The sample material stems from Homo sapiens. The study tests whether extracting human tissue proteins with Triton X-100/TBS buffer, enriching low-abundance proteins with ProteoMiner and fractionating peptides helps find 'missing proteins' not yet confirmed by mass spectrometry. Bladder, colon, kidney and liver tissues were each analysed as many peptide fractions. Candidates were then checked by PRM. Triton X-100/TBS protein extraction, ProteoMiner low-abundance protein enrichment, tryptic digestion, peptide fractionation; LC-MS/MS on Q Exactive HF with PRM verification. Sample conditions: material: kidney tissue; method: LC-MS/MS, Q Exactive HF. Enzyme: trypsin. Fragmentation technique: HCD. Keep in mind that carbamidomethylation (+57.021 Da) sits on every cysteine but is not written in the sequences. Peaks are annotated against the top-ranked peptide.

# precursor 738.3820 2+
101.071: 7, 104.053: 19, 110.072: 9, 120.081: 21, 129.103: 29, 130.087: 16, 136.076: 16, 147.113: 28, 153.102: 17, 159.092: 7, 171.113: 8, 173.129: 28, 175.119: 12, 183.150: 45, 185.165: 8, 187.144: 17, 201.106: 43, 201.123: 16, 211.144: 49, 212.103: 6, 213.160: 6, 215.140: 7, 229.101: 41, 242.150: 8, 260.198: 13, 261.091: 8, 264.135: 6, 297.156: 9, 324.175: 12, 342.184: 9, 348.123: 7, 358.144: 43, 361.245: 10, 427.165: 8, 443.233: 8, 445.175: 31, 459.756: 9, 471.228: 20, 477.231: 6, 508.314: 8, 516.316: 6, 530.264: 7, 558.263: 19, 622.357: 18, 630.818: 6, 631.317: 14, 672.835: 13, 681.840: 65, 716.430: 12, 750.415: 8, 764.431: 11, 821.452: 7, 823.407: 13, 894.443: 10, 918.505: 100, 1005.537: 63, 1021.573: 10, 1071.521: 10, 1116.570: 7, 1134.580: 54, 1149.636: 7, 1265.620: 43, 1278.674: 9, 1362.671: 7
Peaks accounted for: 101.07 imm Q, 104.05 imm M, 120.08 imm F, 129.10 y1-H2O, 130.09 y1-NH3, 147.11 y1, 183.15 a2, 187.14 TI-CO internal, 201.11 PM-CO internal, 211.14 b2, 215.14 TI internal, 229.10 PM internal, 260.20 y2, 261.09 ME internal, 297.16 PAQ internal, 324.18 b3-H2O, 342.18 b3, 348.12 MES internal, 358.14 PME internal, 361.25 y3, 443.23 a4, 445.18 PMES internal, 459.76 y8 2+, 471.23 b4, 508.31 y4, 530.26 a5, 558.26 b5, 622.36 y5, 672.84 y12-H2O 2+, 681.84 y12 2+, 750.42 y6, 821.45 y7, 918.51 y8, 1005.54 y9, 1116.57 y10-H2O, 1134.58 y10, 1265.62 y11, 1362.67 y12
Putative peptide: LPMESPAQNFTIK, 99%
Mods: none
Elemental formula: C66H106N16O20S
Calculated monoisotopic mass: 1474.7490 Da
Error: +0.3 ppm
From protein: Sodium/hydrogen exchanger 3 (SLC9A3, P48764)
Protein positions: 699-711
Order taken from the database: none